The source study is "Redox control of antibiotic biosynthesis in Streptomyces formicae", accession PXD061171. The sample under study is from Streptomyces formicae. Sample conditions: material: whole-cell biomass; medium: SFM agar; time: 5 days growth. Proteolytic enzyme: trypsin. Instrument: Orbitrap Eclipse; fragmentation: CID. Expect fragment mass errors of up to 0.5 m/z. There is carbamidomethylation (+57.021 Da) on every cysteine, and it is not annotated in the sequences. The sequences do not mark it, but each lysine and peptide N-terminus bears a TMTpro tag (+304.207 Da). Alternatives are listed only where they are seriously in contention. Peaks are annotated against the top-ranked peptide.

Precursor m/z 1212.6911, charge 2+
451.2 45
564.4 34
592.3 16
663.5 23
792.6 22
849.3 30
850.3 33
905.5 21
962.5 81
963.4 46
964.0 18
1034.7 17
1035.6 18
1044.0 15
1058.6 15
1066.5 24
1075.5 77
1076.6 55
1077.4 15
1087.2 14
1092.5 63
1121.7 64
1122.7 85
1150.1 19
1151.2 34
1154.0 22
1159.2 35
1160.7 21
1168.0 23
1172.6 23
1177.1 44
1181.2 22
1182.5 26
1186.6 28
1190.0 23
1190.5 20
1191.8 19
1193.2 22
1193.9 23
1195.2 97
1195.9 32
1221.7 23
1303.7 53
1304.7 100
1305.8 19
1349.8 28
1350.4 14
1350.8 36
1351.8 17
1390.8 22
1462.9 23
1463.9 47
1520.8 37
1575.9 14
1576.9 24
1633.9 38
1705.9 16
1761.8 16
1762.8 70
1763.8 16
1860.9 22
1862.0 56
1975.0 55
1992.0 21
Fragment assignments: 451.2: y1 +K | 564.4: y2 +L | 663.5: y3 +V | 792.6: y4 +E | 905.5: y5 +L | 1034.7: y6 +E | 1121.7: y7 +S | 1349.8: y9 +EV | 1462.9: y10 +L | 1575.9: y11 +I | 592.3: b3 +EGT | 849.3: b5 +QE | 962.5: b6 +I | 1075.5: b7 +L | 1303.7: b9 +EV | 1390.8: b10 +S | 1761.8: b13 +ELE | 1860.9: b14 +V | 1058.6: b7-NH3 | 1186.6: b8-H2O | 963.4: b6 isotope | 1076.6: b7 isotope
Suggested sequence: EGTQEILEVSELEVLK
Estimated probability: 0.99
Formula: C95[13C]14H184N20[15N]4O36 | Error: +0.8 ppm | Matched intensity: 35% | Bond coverage: 11 of 15 | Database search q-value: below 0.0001 | Observed mass: 2423.368 Da | Residues whose order the peaks leave open: E1-T3, Q4-E5, E8-V9